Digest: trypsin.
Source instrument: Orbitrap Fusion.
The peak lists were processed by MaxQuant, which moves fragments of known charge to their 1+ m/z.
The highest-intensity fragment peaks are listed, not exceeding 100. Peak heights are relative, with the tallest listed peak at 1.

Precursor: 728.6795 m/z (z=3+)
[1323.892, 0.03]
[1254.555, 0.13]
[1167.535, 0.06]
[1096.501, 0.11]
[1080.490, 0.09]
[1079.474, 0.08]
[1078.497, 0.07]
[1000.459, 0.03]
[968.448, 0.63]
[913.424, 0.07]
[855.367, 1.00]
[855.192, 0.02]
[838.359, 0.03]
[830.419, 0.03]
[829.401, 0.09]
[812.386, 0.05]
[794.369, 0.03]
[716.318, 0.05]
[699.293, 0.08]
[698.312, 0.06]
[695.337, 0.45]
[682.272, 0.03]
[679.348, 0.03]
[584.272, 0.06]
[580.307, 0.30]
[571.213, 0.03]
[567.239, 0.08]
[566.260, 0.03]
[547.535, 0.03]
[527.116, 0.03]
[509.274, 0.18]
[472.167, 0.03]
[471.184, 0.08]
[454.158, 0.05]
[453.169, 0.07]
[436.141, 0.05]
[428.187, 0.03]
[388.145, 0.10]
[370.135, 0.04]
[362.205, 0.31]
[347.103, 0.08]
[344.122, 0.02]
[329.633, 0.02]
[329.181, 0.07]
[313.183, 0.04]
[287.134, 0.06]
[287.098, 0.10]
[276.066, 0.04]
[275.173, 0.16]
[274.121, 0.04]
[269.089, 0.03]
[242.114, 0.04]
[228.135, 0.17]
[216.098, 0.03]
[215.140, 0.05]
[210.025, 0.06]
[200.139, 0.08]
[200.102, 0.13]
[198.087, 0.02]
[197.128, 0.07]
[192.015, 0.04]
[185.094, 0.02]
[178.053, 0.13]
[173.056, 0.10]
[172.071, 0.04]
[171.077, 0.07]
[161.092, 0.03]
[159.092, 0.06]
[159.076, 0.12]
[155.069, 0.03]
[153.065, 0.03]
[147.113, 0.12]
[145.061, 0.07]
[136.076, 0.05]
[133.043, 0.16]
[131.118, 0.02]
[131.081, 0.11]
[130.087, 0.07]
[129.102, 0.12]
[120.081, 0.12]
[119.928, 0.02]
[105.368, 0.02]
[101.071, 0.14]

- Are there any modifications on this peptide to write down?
  Yes, carbamidomethylation on C14.

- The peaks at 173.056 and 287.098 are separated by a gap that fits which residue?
  The gap equals 114.042 and corresponds to asparagine (N), which has a residue mass of 114.043.

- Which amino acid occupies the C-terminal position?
  K, that is, lysine.

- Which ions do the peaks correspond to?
  147.113 y1 +K | 275.173 y3 +GA | 362.205 y4 +S | 509.274 y5 +F | 580.307 y6 +A | 695.337 y7 +D | 855.367 y8 +C[Carbamidomethyl] | 428.187 y8 2+ | 968.448 y9 +L | 1096.501 y10 +Q | 1167.535 y11 +A | 584.272 y11 2+ | 1254.555 y12 +S | 173.056 b2 +DG | 287.098 b3 +N | 388.145 b4 +T | 716.318 b7 +TLN | 829.401 b8 +L | 129.102 y1-H2O | 130.087 y1-NH3 | 200.139 y2-H2O | 1078.497 y10-H2O | 1079.474 y10-NH3 | 269.089 b3-H2O | 370.135 b4-H2O | 471.184 b5-H2O | 472.167 b5-NH3 | 698.312 b7-H2O | 699.293 b7-NH3 | 812.386 b8-NH3 | 913.424 b9-NH3 | 1000.459 b10-NH3 | 145.061 a2 | 131.081 int(SA-CO) | 159.076 int(SA) | 172.071 int(GN) | 197.128 int(TL-H2O) | 198.087 int(NT-H2O) | 200.102 int(AQ) | 215.140 int(TL) | 216.098 int(NT) | 228.135 int(LN) | 274.121 int(LC[Carbamidomethyl]) | 276.066 int(C[Carbamidomethyl]D) | 287.134 int(SAQ) | 329.181 int(TLN) | 347.103 int(C[Carbamidomethyl]DA) | 101.071 Q immonium | 120.081 F immonium | 133.043 C(cam) immonium

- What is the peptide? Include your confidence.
  DGNTTLNLTSAQLC[Carbamidomethyl]DAFSGAK
Est. probability: 99%

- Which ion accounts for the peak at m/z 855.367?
  Ion y8 is the peak at m/z 855.367: the last 8 residues (CDAFSGAK), charge 1+.

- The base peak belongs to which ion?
  m/z 855.367: y8, the last 8 residues (CDAFSGAK), charge 1+.